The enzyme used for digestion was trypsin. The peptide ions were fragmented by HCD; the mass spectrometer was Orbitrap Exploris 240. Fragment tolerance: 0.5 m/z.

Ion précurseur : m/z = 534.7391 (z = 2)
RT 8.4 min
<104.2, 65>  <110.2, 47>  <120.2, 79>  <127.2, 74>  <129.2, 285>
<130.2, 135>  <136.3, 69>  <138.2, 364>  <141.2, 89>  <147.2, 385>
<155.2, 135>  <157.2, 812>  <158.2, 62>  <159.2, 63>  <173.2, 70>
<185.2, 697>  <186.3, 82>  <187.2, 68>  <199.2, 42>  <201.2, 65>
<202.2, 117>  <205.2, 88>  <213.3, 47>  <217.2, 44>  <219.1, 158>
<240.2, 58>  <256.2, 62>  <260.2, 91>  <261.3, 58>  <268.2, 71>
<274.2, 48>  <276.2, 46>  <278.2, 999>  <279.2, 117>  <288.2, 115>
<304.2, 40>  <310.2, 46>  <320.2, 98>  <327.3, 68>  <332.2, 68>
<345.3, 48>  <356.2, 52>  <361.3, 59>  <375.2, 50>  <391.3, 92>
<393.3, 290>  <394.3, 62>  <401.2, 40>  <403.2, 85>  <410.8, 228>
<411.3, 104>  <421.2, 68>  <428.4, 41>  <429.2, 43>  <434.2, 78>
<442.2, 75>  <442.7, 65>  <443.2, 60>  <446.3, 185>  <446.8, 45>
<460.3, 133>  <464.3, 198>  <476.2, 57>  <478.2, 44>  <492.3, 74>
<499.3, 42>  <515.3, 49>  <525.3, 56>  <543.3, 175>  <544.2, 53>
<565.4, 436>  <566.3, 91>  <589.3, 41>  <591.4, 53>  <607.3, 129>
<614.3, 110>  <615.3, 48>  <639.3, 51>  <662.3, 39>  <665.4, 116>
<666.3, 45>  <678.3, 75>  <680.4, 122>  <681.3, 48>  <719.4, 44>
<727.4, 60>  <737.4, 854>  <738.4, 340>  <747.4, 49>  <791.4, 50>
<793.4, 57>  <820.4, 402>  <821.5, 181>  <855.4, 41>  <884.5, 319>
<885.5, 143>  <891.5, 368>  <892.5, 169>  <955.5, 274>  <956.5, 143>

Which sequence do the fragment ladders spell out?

At charge 2+, a precursor m/z of 534.7391 gives a neutral mass of 1067.464 Da.

y ladder, read from the C-terminal end, beginning with water plus a proton (19.018):
y1 147.2: +128.2 = K/Q
y2 278.2: +131.0 = M
y3 393.3: +115.1 = D
y4 464.3: +71.0 = A
y5 565.4: +101.1 = T
y6 680.4: +115.0 = D
y7 737.4: +57.0 = G
y8 884.5: +147.1 = a gap consistent with F, or M(+15.99)
y9 955.5: +71.0 = A
From the last y ion up to MH+: 113.0 = L/I

b fragments, read from the N-terminus, starting with one proton (1.007):
b2 185.2: +184.2 = perhaps A + L/I, or P + S (order unknown)
b3 332.2: +147.0 = a gap consistent with F, or M(+15.99)
b ion 791.4: +459.2 = an unresolved gap
How far from the last b ion to MH+ minus water? 259.1 = perhaps C + R, or K/Q + M (order unknown)

So far the sequence reads LA[gap 147.0]GDTADM(K/Q), with masses in place of the unread parts. Mass does not tell L from I, so L stands for either.

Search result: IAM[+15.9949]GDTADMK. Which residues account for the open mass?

Gap 147.0 -> M[+15.9949] (147.035)
Whole peptide: calculated 1067.463 Da, measured 1067.464.

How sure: secure
Peak assignments: 278.2: y2, 737.4: y7, 157.2: a2, 185.2: b2, 565.4: y5, 147.2: y1, 738.4: y7 isotope, 884.5: y8, 393.3: y3, 129.2: y1-H2O, 955.5: y9, 464.3: y4, 446.3: y4-H2O, 956.5: y9 isotope, 885.5: y8 isotope, 680.4: y6, 260.2: y2-H2O, 566.3: y5 isotope, 332.2: b3, 104.2: imm. M, 394.3: y3 isotope, 361.3: a4, 791.4: b8, 681.3: y6 isotope, 719.4: y7-H2O, 304.2: a3, 662.3: y6-H2O